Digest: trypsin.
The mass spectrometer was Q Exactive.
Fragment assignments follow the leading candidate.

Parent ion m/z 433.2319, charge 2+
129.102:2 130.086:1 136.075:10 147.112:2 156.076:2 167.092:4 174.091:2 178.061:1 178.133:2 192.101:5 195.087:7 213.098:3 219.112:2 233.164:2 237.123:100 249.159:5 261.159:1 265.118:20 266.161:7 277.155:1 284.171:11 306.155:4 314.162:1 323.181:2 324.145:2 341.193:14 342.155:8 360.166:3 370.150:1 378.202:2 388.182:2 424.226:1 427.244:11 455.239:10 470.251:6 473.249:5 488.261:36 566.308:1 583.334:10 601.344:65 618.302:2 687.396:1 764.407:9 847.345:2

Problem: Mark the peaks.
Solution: 129.102 y1-H2O; 130.086 y1-NH3; 136.075 immonium Y; 147.112 y1; 167.092 internal-GH-CO; 195.087 internal-GH; 233.164 internal-IF-CO; 237.123 a2; 249.159 internal-YI-CO; 261.159 internal-IF; 265.118 b2; 266.161 y2-H2O; 277.155 internal-YI; 284.171 y2; 323.181 y3-H2O; 341.193 y3; 342.155 internal-FGH; 378.202 b3; 424.226 precursor-H2O++; 455.239 internal-IFGH; 470.251 y4-H2O; 488.261 y4; 601.344 y5; 764.407 y6

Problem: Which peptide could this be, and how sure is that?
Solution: TYIFGHK
Chance of being right: 99%
Other contenders: none found

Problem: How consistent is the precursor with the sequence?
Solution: Error -0.2 ppm vs. calculated m/z 433.2320.

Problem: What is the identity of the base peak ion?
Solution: That peak, m/z 237.123, is a2: the first 2 residues (TY), charge 1+, minus CO.

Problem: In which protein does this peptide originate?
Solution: Probable manganese-dependent inorganic pyrophosphatase (ppaC, P65752), residues 4 to 10.

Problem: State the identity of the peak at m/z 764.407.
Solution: The annotation at m/z 764.407 is y6, which stands for the last 6 residues (YIFGHK), charge 1+.